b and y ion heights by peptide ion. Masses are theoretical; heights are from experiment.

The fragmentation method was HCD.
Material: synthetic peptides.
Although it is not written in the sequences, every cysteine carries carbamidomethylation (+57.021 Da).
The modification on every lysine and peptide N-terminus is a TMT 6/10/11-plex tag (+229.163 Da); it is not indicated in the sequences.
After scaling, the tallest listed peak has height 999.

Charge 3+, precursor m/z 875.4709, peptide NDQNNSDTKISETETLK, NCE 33
344.213  90 (b1), 376.276  290 (y1), 459.240  420 (b2), 489.360  100 (y2), 587.299  60 (b3),
590.407  160 (y3), 701.342  40 (b4), 719.450  80 (y4), 738.378  360 (b9^2+), 753.961  90 (y9^2+),
794.920  350 (b10^2+), 804.485  999 (y10^2+), 815.385  50 (b5), 820.498  180 (y5), 838.436  120 (b11^2+),
861.998  60 (y11^2+), 902.417  40 (b6), 902.958  230 (b12^2+), 905.514  70 (y12^2+), 949.540  70 (y6),
953.481  80 (b13^2+), 962.536  60 (y13^2+), 1017.443  390 (b7), 1018.003  100 (b14^2+), 1019.557  40 (y14^2+),
1036.572  230 (y7), 1068.526  50 (b15^2+), 1083.586  180 (y15^2+), 1118.491  30 (b8), 1125.068  70 (b16^2+),
1141.100  70 (y16^2+), 1149.656  70 (y8)

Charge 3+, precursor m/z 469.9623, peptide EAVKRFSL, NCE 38
132.102  246 (y1), 219.134  319 (y2), 359.213  420 (b1), 430.250  898 (b2), 440.284  43 (y5^2+),
443.792  999 (b4^2+), 489.819  87 (y6^2+), 521.842  58 (b5^2+), 522.303  72 (y4), 525.337  536 (y7^2+),
529.318  174 (b3)

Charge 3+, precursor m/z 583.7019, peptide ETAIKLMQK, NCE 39
359.213  666 (b1), 376.276  999 (y1), 460.260  222 (b2), 501.323  444 (b5^2+), 504.334  500 (y2),
531.298  555 (b3), 553.362  278 (y5^2+), 557.865  389 (b6^2+), 609.904  222 (y6^2+), 623.386  333 (b7^2+),
635.375  500 (y3), 644.382  389 (b4), 645.423  278 (y7^2+), 687.415  333 (b8^2+), 695.946  611 (y8^2+),
748.459  444 (y4)

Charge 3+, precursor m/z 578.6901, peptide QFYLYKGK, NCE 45
120.081  170 (Imm-F), 358.229  999 (b1), 376.276  330 (y1), 395.781  60 (y3^2+), 433.297  669 (y2),
477.313  350 (y4^2+), 505.297  689 (b2), 533.855  80 (y5^2+), 615.387  80 (y6^2+), 668.361  699 (b3),
688.921  60 (y7^2+), 781.445  430 (b4), 790.555  90 (y3), 944.508  160 (b5), 953.618  120 (y4),
1066.703  70 (y5), 1229.766  30 (y6), 1358.787  20 (b7)

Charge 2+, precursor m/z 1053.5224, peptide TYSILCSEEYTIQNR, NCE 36
175.119  330 (y1), 289.162  50 (y2), 331.218  699 (b1), 417.220  190 (y3), 494.281  410 (b2),
530.305  130 (y4), 581.313  999 (b3), 631.352  70 (y5), 694.397  679 (b4), 794.416  390 (y6),
807.481  509 (b5), 923.458  270 (y7), 967.512  390 (b6), 1052.501  150 (y8), 1054.544  70 (b7),
1139.533  270 (y9), 1183.587  210 (b8), 1299.563  569 (y10), 1312.629  360 (b9), 1412.647  559 (y11),
1475.693  60 (b10), 1525.732  200 (y12), 1612.764  360 (y13), 1775.827  220 (y14)

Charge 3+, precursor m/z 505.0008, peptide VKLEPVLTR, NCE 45
175.119  769 (y1), 276.167  100 (y2), 293.190  10 (y5^2+), 329.239  240 (b1), 343.752  380 (b2^2+),
389.251  90 (y3), 400.294  370 (b3^2+), 464.815  999 (b4^2+), 488.319  60 (y4), 513.342  470 (b5^2+),
562.876  150 (b6^2+), 585.372  729 (y5), 592.882  70 (y8^2+), 619.418  10 (b7^2+), 686.497  50 (b2),
714.414  90 (y6), 799.581  30 (b3), 827.499  130 (y7), 928.623  80 (b4), 1025.676  20 (b5)